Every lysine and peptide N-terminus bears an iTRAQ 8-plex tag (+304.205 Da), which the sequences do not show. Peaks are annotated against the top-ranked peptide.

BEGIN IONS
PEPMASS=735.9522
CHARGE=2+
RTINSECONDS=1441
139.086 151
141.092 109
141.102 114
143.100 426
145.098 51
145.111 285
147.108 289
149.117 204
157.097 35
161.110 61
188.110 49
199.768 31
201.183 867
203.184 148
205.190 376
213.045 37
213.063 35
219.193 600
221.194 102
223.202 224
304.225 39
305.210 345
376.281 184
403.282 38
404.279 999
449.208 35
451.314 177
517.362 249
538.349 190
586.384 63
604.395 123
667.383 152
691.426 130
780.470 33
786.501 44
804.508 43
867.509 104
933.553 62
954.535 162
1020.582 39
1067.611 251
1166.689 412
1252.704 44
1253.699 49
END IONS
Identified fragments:
m/z 451.314: y1 +K
m/z 538.349: y2 +S
m/z 667.383: y3 +E
m/z 780.470: y4 +I
m/z 867.509: y5 +S
m/z 954.535: y6 +S
m/z 1067.611: y7 +L
m/z 404.279: b1 +V
m/z 517.362: b2 +L
m/z 604.395: b3 +S
m/z 691.426: b4 +S
m/z 804.508: b5 +I
m/z 933.553: b6 +E
m/z 1020.582: b7 +S
m/z 586.384: b3-H2O
m/z 786.501: b5-H2O
m/z 376.281: a1
m/z 305.210: whole tag
Best hit: VLSSIESK 99%
Molecular formula: C51[13C]14H115N15[15N]2O20; Bond coverage: 7 of 7; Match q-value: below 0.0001; Protein match: 14-3-3 protein zeta-like (A0A3Q1F6K3); Taxon: Acanthochromis polyacanthus; Measured neutral mass: 1469.890 Da; Order not fixed by the main ion series: none

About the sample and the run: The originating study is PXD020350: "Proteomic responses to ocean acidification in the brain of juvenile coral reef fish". The sample was obtained from Acanthochromis polyacanthus. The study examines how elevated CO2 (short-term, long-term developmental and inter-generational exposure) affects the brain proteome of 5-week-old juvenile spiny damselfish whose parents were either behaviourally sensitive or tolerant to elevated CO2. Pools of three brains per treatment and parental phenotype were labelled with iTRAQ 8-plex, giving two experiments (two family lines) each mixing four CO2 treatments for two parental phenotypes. Sample details: material: whole brain; time: juvenile, 5 weeks old; extract: protein, tryptic peptides, SCX fractionated; mixed channels: control and elevated CO2 (short-term, long-term, inter-generational) for sensitive and tolerant parental phenotypes. Protease for the digest: trypsin. Acquired on Q Exactive HF.